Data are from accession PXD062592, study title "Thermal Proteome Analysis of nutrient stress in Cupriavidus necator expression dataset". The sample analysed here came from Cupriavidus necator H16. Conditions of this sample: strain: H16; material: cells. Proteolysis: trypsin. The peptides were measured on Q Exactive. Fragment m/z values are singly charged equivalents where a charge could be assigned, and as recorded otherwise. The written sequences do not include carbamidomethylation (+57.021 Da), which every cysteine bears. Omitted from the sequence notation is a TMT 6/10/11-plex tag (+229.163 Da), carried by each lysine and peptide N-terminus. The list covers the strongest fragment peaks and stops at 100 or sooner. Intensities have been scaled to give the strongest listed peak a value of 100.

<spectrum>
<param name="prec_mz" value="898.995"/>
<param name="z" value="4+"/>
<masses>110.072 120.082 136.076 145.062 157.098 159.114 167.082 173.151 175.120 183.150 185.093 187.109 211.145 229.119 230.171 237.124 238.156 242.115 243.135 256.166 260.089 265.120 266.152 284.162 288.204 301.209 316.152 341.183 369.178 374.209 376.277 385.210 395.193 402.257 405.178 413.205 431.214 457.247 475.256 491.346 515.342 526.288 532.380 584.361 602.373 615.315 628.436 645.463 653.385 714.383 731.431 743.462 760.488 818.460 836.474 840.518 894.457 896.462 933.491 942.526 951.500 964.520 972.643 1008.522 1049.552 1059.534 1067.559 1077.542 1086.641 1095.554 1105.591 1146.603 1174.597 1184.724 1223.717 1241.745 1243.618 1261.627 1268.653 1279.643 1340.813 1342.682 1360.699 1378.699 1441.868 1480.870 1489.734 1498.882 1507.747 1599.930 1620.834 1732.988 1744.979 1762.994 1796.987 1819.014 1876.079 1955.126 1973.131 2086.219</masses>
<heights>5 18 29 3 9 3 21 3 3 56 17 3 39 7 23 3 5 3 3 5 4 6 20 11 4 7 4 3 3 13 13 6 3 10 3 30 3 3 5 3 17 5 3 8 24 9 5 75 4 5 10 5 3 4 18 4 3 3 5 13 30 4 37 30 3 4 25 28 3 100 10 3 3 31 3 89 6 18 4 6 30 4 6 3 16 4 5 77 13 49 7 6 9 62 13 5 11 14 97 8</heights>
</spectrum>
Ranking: {"ATLSFSDGSPSVELPIYTGTVGPDVIDIRK": "99%"}
Modifications: only the fixed ones; Monoisotopic mass: 3591.9442 Da; Bond coverage: 25 of 29; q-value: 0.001; Organism: Cupriavidus necator; Precursor neutral mass: 3591.951 Da; Residues whose order the peaks leave open: F5-S6, P10-S11, P23-D24, V25-I26
Ion assignments:
120.082	immonium F
136.076	immonium Y
145.062	int. GS
157.098	int. VG
159.114	int. SV-CO
167.082	int. SP-H2O
183.150	int. LP-CO
185.093	int. SP
187.109	int. SV
211.145	int. LP
229.119	int. VE
230.171	whole tag
237.124	int. YT-CO
242.115	int. GSP
243.135	int. EL
260.089	int. SDG
265.120	int. YT
266.152	int. PSV-H2O
284.162	int. PSV
301.209	b1+
316.152	int. SVE
369.178	int. VGPD
374.209	int. PIY
376.277	y1+
402.257	b2+
413.205	int. PSVE
475.256	int. PIYT
515.342	b3+
526.288	int. PSVEL
532.380	y2+
584.361	b4-H2O+
602.373	b4+
628.436	y3-NH3+
645.463	y3+
731.431	b5-H2O+
743.462	y4-NH3+
760.488	y4+
818.460	b6-H2O+
836.474	b6+
933.491	b7-H2O+
951.500	b7+
972.643	y6+
1008.522	b8+
1067.559	a9+
1077.542	b9-H2O+
1095.554	b9+
1174.597	b10-H2O+
1184.724	y8+
1241.745	y9+
1261.627	b11-H2O+
1279.643	b11+
1340.813	y10+
1360.699	b12-H2O+
1378.699	b12+
1441.868	y11+
1480.870	y12-H2O+
1489.734	b13-H2O+
1498.882	y12+
1507.747	b13+
1599.930	y13+
1620.834	b14+
1744.979	y14-H2O+
1762.994	y14+
1796.987	parent++
1876.079	y15+
1955.126	y16-H2O+
1973.131	y16+
2086.219	y17+